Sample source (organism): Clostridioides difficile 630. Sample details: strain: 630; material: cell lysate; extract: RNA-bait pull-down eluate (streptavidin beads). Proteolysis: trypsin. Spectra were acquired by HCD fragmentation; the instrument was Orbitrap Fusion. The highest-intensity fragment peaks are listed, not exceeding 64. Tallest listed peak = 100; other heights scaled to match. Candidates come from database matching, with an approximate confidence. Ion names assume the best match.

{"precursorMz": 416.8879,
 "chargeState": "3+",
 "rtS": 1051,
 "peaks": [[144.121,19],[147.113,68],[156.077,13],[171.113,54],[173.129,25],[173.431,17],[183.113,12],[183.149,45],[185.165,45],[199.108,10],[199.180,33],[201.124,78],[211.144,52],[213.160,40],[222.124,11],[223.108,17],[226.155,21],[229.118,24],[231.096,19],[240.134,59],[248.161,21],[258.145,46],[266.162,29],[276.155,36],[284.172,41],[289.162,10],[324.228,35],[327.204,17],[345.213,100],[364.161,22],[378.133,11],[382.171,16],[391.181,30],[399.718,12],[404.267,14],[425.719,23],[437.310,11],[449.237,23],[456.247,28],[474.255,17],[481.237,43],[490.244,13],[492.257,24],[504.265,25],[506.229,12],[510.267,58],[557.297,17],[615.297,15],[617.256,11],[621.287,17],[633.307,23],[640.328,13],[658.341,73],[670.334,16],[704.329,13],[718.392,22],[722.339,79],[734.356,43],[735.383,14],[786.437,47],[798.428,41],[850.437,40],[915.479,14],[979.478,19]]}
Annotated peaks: y1 at 147.113; b2 at 171.113; y4-NH3 2+ at 229.118; y2 at 248.161; y3-H2O at 327.204; y3 at 345.213; int(TM(+15.99)E) at 378.133; y7 2+ at 425.719; y4-H2O at 456.247; y4 at 474.255; y8-H2O 2+ at 481.237; y8 2+ at 490.244; int(EKTM(+15.99)) at 506.229; y5-CH4SO at 557.297; y5 at 621.287; y6-CH4SO at 658.341; y6-H2O at 704.329; y6 at 722.339; y7-CH4SO at 786.437; y7 at 850.437; y8-CH4SO at 915.479; y8 at 979.478
Sequence: GLVEKTM(+15.99)EPTK
Confidence: 99%
Chemical formula: C53H93N13O19S
Error: -1.0 ppm
Explained intensity: 40%
Bonds covered: 9 of 10
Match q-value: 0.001
Protein's organism: Clostridioides difficile